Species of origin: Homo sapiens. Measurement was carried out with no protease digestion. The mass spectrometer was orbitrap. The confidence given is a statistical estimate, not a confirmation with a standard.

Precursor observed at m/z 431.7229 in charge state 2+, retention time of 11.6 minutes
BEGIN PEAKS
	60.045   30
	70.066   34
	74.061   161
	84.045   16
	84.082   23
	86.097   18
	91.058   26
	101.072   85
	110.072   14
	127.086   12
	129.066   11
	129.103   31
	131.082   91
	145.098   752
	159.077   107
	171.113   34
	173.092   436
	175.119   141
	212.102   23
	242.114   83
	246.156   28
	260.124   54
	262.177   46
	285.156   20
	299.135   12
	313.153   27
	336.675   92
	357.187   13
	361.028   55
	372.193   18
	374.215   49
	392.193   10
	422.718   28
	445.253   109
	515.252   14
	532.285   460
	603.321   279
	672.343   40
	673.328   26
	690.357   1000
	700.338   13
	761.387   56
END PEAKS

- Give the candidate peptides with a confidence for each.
  TASASAQAR, firm, 99%

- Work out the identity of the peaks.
  60.045 = S immonium; 74.061 = a1; 84.045 = Q-NH3 immonium; 101.072 = Q immonium; 131.082 = internal AS-CO; 145.098 = a2; 159.077 = internal AS; 173.092 = b2; 175.119 = y1; 242.114 = b3-H2O; 246.156 = y2; 260.124 = b3; 313.153 = b4-H2O; 336.675 = y7-H2O^2+; 357.187 = y3-NH3; 372.193 = y8-H2O^2+; 374.215 = y3; 422.718 = parent-H2O^2+; 445.253 = y4; 532.285 = y5; 603.321 = y6; 672.343 = y7-H2O; 673.328 = y7-NH3; 690.357 = y7; 761.387 = y8

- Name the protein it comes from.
  Cytoplasmic dynein 2 intermediate chain 2 (DYNC2I2, Q96EX3), residues 72 to 80.